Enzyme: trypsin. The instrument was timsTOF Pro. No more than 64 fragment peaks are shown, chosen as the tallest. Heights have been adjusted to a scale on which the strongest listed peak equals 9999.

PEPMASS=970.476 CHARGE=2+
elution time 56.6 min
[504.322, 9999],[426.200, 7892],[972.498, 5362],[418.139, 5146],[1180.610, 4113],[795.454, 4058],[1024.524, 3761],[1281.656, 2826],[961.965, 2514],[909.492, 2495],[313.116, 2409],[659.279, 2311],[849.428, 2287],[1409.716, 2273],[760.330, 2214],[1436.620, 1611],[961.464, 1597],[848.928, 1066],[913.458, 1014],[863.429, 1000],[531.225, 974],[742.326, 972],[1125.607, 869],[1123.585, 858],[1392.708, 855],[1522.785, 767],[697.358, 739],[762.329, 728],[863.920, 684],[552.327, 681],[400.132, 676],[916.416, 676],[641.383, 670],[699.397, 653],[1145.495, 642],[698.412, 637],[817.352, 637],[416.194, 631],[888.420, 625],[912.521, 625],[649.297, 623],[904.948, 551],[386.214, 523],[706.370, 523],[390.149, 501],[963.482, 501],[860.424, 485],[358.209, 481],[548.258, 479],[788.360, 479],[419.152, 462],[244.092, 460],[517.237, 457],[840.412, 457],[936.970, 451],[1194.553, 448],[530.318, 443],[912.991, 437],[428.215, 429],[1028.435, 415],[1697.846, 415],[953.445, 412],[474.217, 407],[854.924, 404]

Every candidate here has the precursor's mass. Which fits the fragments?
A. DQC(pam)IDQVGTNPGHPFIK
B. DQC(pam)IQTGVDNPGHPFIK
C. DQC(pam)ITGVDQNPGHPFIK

Result: B, DQC(pam)IQTGVDNPGHPFIK. How many b and y ions does each candidate match? 12 for A, 20 for B and 13 for C.

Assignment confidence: near certain, 99%
Fragment matches: y4 (504.322), VDNP internal (426.200), b3 (418.139), y11 (1180.610), y7 (795.454), y9 (1024.524), y12 (1281.656), p-NH3++ (961.965), y8 (909.492), b5 (659.279), y13 (1409.716), b6 (760.330), b13 (1436.620), p-H2O++ (961.464), y15++ (848.928), b4 (531.225), b6-H2O (742.326), y10 (1123.585), y13-NH3 (1392.708), y14 (1522.785), b3-H2O (400.132), b8 (916.416), y5 (641.383), b10 (1145.495), b7 (817.352), QC(pam)I internal (416.194), b16-H2O++ (888.420), a3 (390.149), PFI internal (358.209), b2 (244.092), y15-NH3++ (840.412)